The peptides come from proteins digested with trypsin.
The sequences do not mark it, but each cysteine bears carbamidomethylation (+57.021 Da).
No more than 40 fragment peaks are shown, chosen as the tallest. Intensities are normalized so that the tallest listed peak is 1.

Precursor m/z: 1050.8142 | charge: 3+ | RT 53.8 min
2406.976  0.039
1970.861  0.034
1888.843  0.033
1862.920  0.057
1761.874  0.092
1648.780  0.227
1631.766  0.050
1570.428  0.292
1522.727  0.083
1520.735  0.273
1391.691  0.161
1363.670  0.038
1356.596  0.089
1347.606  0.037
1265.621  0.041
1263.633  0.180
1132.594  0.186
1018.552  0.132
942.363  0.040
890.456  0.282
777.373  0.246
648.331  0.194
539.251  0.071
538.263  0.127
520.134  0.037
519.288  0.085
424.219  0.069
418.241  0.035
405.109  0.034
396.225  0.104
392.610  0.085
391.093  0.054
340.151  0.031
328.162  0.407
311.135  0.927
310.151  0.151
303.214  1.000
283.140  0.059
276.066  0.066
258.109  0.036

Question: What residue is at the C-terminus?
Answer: R (arginine).

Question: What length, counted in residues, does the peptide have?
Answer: 26 residues.

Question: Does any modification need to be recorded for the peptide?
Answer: No modifications to list.

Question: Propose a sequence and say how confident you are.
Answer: QAQIDCDEAQETLQEQMNKLEETDKR
P(correct): 99%

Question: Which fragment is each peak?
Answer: 303.214 -> y2 | 418.241 -> y3 | 519.288 -> y4 | 648.331 -> y5 | 777.373 -> y6 | 890.456 -> y7 | 1018.552 -> y8 | 1132.594 -> y9 | 1263.633 -> y10 | 1391.691 -> y11 | 1520.735 -> y12 | 1648.780 -> y13 | 1761.874 -> y14 | 1862.920 -> y15 | 328.162 -> b3 | 1631.766 -> y13-NH3 | 310.151 -> b3-H2O | 311.135 -> b3-NH3 | 424.219 -> b4-NH3 | 538.263 -> b5-H2O | 942.363 -> b8-H2O | 258.109 -> internal QE | 276.066 -> internal DC | 391.093 -> internal DCD | 405.109 -> internal CDE | 520.134 -> internal DCDE

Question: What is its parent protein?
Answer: Tropomyosin-1 (P42637), residues 52 to 77; the same sequence is also encoded elsewhere (other genes: 2).